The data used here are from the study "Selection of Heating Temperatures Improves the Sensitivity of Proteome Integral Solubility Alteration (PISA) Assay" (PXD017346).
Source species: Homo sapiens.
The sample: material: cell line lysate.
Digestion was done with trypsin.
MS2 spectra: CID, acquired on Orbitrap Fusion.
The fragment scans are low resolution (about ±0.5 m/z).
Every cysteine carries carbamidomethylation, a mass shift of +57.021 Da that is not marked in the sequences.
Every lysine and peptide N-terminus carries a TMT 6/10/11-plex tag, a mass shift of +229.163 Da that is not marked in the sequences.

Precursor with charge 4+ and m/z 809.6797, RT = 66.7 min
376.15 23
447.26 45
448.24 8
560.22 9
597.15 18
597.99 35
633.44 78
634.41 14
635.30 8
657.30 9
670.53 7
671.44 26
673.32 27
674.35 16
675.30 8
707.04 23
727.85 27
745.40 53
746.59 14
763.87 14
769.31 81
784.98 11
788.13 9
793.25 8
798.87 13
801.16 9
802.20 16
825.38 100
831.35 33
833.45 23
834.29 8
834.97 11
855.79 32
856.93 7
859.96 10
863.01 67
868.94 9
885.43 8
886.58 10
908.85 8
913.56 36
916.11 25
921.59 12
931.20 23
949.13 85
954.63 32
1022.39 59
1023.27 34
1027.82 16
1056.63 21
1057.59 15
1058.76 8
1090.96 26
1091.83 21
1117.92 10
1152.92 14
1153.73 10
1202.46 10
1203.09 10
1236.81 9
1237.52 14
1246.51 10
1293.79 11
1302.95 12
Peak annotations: {"376.15": "y1", "447.26": "y2", "633.44": "y3", "833.45": "y5", "855.79": "y13++", "1022.39": "y16++", "1090.96": "y17++", "784.98": "y19+++", "560.22": "b3", "673.32": "b4", "1056.63": "b8", "763.87": "b12++", "1152.92": "b19++", "1202.46": "b20++", "1236.81": "b21-H2O++", "448.24": "y2 M+1", "634.41": "y3 M+1", "834.29": "y5 M+1", "1057.59": "b8 M+1"}
Peptide: CLGIPNTAHFANVTQIEDAVSLWAK + a sodium ion in place of a proton (+21.982 Da) (site open) (90%)
Protein's organism: Homo sapiens